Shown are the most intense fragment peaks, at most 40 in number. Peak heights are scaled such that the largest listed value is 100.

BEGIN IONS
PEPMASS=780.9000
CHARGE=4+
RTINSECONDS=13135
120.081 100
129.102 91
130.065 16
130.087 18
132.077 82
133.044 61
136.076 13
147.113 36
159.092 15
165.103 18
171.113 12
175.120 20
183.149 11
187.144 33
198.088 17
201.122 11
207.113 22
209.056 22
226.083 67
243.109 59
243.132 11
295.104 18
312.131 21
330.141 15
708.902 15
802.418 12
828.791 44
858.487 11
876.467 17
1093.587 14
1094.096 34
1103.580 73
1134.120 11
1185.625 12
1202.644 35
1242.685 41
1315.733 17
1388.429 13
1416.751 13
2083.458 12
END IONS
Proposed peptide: NQSFC[+57.0215]PTVN[+0.9840]LDKLWTLVSEQTRVNAAK, 90%
Monoisotopic mass: 3119.5710 Da
Precursor mass error: -0.0 ppm
Residues the ladder does not order: N1-Q2, F4-C5, P6-V8, N9-K12, L13-W14, S18-A26
Ions assigned:
y1 147.113
y10 1103.580
y11 1202.644
y12 1315.733
y13^2 708.902
y15^2 858.487
y19^2 1094.096
y22^2 1242.685
y22^3 828.791
b2 243.109
b3 330.141
y1-H2O 129.102
y1-NH3 130.087
y2-NH3 201.122
y11-NH3 1185.625
b2-NH3 226.083
b3-H2O 312.131
immonium F 120.081
immonium C(cam) 133.044
immonium W 159.092

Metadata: The sample was sourced from Homo sapiens. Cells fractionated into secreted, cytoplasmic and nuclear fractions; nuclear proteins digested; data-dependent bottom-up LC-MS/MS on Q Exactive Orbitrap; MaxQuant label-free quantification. Experimental condition: material: primary fibroblasts; treatment: untreated control; extract: nuclear protein fraction; method: LC-MS/MS Q Exactive, data-dependent, label-free. Proteolysis: trypsin. Acquired with HCD fragmentation.